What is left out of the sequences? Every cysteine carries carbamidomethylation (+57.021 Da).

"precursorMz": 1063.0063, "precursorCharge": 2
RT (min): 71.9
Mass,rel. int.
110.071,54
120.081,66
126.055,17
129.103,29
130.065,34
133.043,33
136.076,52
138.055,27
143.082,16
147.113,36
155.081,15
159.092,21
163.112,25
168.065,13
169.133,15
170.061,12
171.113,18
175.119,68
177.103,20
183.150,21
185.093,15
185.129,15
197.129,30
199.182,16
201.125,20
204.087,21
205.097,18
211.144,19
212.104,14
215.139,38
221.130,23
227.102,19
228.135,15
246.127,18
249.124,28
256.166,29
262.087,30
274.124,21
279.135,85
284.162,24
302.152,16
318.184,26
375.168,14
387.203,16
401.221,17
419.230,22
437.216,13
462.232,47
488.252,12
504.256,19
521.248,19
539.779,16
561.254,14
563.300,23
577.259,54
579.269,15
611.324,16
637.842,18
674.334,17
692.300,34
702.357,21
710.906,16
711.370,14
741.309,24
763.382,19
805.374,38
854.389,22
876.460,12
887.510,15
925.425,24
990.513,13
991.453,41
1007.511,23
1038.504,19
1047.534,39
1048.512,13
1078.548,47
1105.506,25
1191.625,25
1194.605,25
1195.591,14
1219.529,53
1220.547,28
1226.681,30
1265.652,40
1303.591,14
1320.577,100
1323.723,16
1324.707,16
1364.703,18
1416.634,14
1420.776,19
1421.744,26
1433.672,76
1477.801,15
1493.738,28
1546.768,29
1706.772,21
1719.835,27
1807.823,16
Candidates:
1. GFITCILTNNWLDDSAER (99%)
Formula: C92H141N25O31S | Mass error: +1.6 ppm | Explained intensity: 34% | Backbone bonds with an ion: 13 of 17 | Source protein: ADAM metallopeptidase domain 2 (ADAM2, A0A5F9DME9) | Location: 174-191 | Species: Oryctolagus cuniculus | Precursor neutral mass: 2123.998 Da | Residues the ladder does not order: G1-F2, L12-D13, S15-E17
Fragment ions: 120.081 is imm F, 133.043 is imm C(cam), 159.092 is imm W, 175.119 is y1, 177.103 is a2, 205.097 is b2, 318.184 is b3, 375.168 is int. ITC, 401.221 is b4-H2O, 419.230 is b4, 462.232 is y4, 488.252 is int. ITCI, 561.254 is b5-H2O, 577.259 is y5, 579.269 is b5, 674.334 is b6-H2O, 805.374 is y7, 991.453 is y8, 1105.506 is y9, 1219.529 is y10, 1303.591 is b11-NH3, 1320.577 is y11, 1416.634 is y12-NH3, 1433.672 is y12, 1546.768 is y13, 1706.772 is y14, 1807.823 is y15
Probably co-isolated: LLGIHCQNAALTEMCLVAFGNLAELESSK (3+), giving 147.113 is y1, 763.382 is y7, 990.513 is y9, 1007.511 is b9, 1047.534 is y10, 1078.548 is b10, 1194.605 is y11, 1364.703 is y13, 1477.801 is y14

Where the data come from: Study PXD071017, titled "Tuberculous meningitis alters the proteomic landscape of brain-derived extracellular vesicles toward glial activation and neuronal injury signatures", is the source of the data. Sample from Oryctolagus cuniculus. Sample details: material: brain-derived extracellular vesicles. Digestion: trypsin. Measurements were performed with Orbitrap Exploris 240 as the instrument.